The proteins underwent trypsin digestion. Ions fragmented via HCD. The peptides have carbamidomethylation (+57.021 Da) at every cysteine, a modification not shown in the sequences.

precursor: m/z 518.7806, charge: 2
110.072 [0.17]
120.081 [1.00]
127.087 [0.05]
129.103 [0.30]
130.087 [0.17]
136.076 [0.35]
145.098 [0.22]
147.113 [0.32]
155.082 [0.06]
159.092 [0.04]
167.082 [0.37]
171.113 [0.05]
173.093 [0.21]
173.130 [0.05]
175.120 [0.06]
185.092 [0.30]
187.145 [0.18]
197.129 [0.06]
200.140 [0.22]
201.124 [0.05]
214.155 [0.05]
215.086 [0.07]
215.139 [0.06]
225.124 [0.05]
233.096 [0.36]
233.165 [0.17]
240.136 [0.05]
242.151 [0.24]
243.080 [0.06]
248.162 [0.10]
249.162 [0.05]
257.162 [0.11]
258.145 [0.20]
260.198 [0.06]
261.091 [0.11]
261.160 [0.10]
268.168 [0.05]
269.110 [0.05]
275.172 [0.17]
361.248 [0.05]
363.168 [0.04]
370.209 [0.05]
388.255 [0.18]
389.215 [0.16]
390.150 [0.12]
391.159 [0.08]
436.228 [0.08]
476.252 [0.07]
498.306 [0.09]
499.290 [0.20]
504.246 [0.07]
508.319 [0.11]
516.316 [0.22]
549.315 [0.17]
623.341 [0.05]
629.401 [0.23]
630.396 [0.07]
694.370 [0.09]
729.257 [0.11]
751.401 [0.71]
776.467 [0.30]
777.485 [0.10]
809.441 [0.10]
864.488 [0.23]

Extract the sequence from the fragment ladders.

Precursor at m/z 518.7806 and 2+, hence neutral mass 1035.547 Da.

y ions: C-terminus first, starting mass water plus a proton (19.018):
y1 147.113: +128.095 = K
y2 275.172: +128.059 = Q
y3 388.255: +113.083 = L/I
y4 516.316: +128.061 = Q
y5 629.401: +113.085 = L/I
y6 776.467: +147.066 = F
MH+ exceeds the last y ion by 260.09, corresponding to a gap consistent with E + M

Sequence with mass gaps: [260.09]FLQLQK. L stands for leucine or isoleucine, which have the same mass.

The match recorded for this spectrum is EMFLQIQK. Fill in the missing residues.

260.09: EM, 260.083 by calculation
The whole peptide comes to 1035.542 Da, against 1035.547 measured.

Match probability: 0.99
Ion assignments: Imm-F 120.08, y(1)-H2O 129.10, y(1)-NH3 130.09, y(1) 147.11, a(2) 233.10, b(2)-H2O 243.08, y(2)-H2O 257.16, y(2)-NH3 258.15, b(2) 261.09, y(2) 275.17, internal QIQ 370.21, y(3) 388.26, b(3)-H2O 390.15, y(4)-H2O 498.31, y(4)-NH3 499.29, y(4) 516.32, y(5) 629.40, y(6) 776.47